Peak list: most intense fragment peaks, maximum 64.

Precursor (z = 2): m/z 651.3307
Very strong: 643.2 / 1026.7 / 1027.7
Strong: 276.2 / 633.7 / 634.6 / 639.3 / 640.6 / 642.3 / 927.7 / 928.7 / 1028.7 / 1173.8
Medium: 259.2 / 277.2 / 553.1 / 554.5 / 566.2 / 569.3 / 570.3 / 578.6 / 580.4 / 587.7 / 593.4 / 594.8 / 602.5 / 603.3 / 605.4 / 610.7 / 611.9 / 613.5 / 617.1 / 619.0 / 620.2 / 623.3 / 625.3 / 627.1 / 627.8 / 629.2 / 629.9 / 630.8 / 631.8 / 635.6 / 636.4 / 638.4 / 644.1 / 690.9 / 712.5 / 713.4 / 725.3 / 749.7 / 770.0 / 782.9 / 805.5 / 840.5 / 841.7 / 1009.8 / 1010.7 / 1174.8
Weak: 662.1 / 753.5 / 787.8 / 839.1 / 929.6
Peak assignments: y4 = 554.5, y5 +A = 625.3, y6 +S = 712.5, y7 +Q = 840.5, y8 +S = 927.7, y9 +V = 1026.7, y10 +F = 1173.8, y10++ = 587.7, y10-H2O++ = 578.6, y2 or b2 = 276.2, p-H2O++ = 642.3, y10 isotope = 1174.8
ID: KFVSQSAYDTR, 99%
Modifications: none
Precursor mass error: +4.4 ppm
Explained intensity: 33%
Residues the ladder does not order: Y8-R11

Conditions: The analysed material came from Selaginella moellendorffii. Recorded for this sample: run type: fraction series; material: green tissue; extract: native protein extract, size exclusion chromatography; fraction: SEC fraction 06. The digesting enzyme was trypsin. Source instrument: Orbitrap Fusion Lumos. Fragment m/z values are accurate only to about 0.5.